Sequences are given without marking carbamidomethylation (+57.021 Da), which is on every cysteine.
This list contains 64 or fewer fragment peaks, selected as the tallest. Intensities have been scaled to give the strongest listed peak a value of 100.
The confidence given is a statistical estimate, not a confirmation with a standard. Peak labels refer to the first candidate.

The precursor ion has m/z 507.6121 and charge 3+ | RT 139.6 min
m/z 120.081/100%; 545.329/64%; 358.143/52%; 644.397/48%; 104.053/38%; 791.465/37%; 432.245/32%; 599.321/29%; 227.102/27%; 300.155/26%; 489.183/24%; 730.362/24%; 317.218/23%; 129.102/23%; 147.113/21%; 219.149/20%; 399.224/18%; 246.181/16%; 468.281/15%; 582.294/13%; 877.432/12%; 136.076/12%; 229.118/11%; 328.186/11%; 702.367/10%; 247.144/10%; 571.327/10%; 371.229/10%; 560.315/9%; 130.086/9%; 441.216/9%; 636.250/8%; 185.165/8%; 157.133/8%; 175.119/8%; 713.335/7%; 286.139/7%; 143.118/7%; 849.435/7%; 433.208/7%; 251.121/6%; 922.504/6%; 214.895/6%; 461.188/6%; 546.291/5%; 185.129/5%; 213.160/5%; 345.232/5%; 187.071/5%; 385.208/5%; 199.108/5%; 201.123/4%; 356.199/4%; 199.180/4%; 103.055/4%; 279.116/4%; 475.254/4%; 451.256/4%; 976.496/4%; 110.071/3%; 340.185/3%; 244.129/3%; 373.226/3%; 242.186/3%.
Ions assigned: y(1) +K = 147.113, y(2) +V = 246.181, y(3) +A = 317.218, y(4) +D = 432.245, y(5) +I = 545.329, y(6) +V = 644.397, y(7) +F = 791.465, y(8) +M = 922.504, b(2) +KL = 242.186, b(4) +PE = 468.281, b(5) +M = 599.321, b(6) +M = 730.362, b(7) +F = 877.432, b(8) +V = 976.496, y(1)-H2O = 129.102, y(1)-NH3 = 130.086, b(4)-NH3 = 451.256, b(5)-NH3 = 582.294, b(6)-NH3 = 713.335, a(5) = 571.327, a(6) = 702.367, a(7) = 849.435, internal VI-CO = 185.165, internal DA = 187.071, internal PE-CO = 199.108, internal ID-CO = 201.123, internal VI = 213.160, internal FV-CO = 219.149, internal PE = 227.102, internal ID = 229.118, internal FV = 247.144, internal MF-CO = 251.121, internal MF = 279.116, internal DAV = 286.139, internal IDA = 300.155, internal VID = 328.186, internal LPE = 340.185, internal PEM = 358.143, internal VIDA = 399.224, internal FVID = 475.254, internal PEMM = 489.183, internal PEMMF = 636.250, Imm-M = 104.053, Imm-F = 120.081
Peptide candidates:
- KLPEMMFVIDAVK - 99%
Modifications: none
Formula: C70H117N15O18S2
Calculated mass: 1519.8142 Da
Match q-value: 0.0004
Precursor neutral mass: 1519.814 Da
Order not shown by the fragments: K1-L2, P3-E4

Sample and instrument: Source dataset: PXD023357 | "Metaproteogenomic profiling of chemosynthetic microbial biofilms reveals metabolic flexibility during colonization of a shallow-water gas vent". The proteins underwent trypsin digestion.